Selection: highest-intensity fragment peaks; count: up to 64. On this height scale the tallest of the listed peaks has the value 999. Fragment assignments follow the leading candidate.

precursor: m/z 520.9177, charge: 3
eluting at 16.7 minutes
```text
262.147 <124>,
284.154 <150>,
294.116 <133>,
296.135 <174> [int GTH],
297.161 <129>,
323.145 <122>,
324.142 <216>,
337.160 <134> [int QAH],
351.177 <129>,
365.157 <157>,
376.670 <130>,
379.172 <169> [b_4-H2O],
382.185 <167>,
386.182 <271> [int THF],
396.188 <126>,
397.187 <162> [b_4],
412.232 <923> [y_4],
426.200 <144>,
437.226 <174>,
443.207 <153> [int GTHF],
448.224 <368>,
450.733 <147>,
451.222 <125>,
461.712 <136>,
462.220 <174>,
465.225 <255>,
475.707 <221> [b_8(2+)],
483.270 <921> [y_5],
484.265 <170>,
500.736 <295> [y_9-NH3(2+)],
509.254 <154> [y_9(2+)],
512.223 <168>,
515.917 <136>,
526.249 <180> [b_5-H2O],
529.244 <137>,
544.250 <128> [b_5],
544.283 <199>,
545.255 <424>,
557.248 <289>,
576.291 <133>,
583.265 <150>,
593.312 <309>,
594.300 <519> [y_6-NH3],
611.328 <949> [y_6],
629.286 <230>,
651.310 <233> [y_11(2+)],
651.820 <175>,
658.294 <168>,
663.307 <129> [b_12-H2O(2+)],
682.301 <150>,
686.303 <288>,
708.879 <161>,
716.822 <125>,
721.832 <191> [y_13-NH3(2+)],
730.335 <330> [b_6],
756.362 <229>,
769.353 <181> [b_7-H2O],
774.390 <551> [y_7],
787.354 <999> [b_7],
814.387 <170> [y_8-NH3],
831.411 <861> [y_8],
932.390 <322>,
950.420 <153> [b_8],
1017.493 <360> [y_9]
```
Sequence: TGTHFWGYQAHGAK
Match confidence: 0.99
Modified residues: none | Molecular formula: C72H97N21O19 | Monoisotopic mass: 1559.7270 Da | Error: +2.8 ppm | Explained intensity: 57% | Cleavages seen: 8 of 13 | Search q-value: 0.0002 | Neutral mass: 1559.731 Da | Order not shown by the fragments: T1-T3, H11-K14

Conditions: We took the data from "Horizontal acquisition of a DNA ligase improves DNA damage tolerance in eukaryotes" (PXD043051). The material is from Adineta vaga. Experimental condition: material: whole animal soluble protein extract. Protease used: trypsin. Mass spectrometer: timsTOF Pro.